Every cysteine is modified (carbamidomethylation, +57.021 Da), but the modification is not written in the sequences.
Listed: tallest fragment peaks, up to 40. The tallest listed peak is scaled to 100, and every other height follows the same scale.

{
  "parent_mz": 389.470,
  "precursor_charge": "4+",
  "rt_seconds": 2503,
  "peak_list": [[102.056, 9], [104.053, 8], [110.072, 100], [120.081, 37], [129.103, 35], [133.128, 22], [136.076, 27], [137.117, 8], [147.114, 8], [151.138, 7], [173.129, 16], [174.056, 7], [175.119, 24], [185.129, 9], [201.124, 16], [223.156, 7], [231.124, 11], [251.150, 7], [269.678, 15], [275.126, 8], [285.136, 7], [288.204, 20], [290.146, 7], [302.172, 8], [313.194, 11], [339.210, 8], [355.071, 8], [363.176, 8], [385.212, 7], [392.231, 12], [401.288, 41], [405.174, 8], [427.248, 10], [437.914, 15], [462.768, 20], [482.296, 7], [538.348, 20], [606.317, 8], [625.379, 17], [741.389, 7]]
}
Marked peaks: 175.119 is y1 | 288.204 is y2 | 401.288 is y3 | 538.348 is y4 | 269.678 is y4^2 | 625.379 is y5 | 313.194 is y5^2 | 427.248 is y7^2 | 462.768 is y8^2 | 392.231 is y10^3 | 437.914 is y11^3 | 363.176 is b3-18 | 385.212 is precursor-17^4 | 173.129 is internal LS-28 | 185.129 is internal LA | 201.124 is internal LS | 223.156 is internal HL-28 | 251.150 is internal HL | 275.126 is internal HH | 110.072 is H immonium
Likeliest peptide: DKHHLADLSHLIR, very high, 99%
Matched intensity: 61%
Bonds covered: 9 of 12
From protein: Beta-citrylglutamate synthase B (RIMKLB, Q9ULI2)
Location: 173-185
Species: Homo sapiens

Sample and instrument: Species of origin: Homo sapiens. The sample: extract: whole proteome; method: triplex SILAC (light/medium/heavy), basic reversed-phase fractionation, Q Exactive; silac mix: light DMSO, medium lenalidomide 1 uM, heavy lenalidomide 10 uM; fraction: 12. The protease used was trypsin. Fragmentation = HCD.